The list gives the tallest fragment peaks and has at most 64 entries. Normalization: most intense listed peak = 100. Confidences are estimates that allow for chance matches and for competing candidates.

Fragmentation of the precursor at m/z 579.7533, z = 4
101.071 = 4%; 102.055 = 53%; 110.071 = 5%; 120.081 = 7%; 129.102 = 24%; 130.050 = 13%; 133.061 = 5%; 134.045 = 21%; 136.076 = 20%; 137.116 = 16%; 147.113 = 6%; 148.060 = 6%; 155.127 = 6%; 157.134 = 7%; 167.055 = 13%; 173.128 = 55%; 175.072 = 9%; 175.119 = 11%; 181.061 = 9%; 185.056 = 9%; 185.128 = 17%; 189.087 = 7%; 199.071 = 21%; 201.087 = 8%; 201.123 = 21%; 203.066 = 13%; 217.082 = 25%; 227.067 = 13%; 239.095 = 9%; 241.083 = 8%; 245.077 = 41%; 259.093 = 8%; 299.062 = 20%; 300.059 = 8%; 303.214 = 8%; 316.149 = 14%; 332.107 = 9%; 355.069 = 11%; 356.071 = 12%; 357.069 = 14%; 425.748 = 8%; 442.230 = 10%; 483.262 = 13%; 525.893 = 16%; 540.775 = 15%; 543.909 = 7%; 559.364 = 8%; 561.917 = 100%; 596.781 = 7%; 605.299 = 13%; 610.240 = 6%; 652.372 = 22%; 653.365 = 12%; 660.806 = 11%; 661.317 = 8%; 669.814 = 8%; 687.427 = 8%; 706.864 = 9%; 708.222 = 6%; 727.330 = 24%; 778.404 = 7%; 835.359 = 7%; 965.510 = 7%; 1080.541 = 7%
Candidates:
1. SLDSDESEDEEDDYQQKRK	99%
Modifications: none
Chemical formula: C92H142N26O44
Theoretical neutral mass: 2314.9673 Da
Mass error: +7.2 ppm
Explained intensity: 38%
Backbone bonds with an ion: 13 of 18
Protein: 28 kDa heat- and acid-stable phosphoprotein (PDAP1, Q13442)
Precursor neutral mass: 2314.984 Da
Order not fixed by the main ion series: S1-L2, S4-E6, S7-E8, Q16-K17
Peaks accounted for: 173.128 = a2, 102.055 = Imm-E, 727.330 = y11²⁺, 129.102 = y1-H2O, 201.123 = b2, 136.076 = Imm-Y, 540.775 = y8²⁺, 316.149 = b3, 483.262 = y7²⁺, 605.299 = y9²⁺, 660.806 = y10-H2O²⁺, 332.107 = int. SDE, 559.364 = y4, 425.748 = y6²⁺, 669.814 = y10²⁺, 687.427 = y5, 303.214 = y2, 1080.541 = y8, 835.359 = y13²⁺, 965.510 = y7, 596.781 = y9-NH3²⁺, 147.113 = y1, 101.071 = Imm-Q

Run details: Organism(s): Homo sapiens. Protease used: trypsin. The data were collected using HCD fragmentation.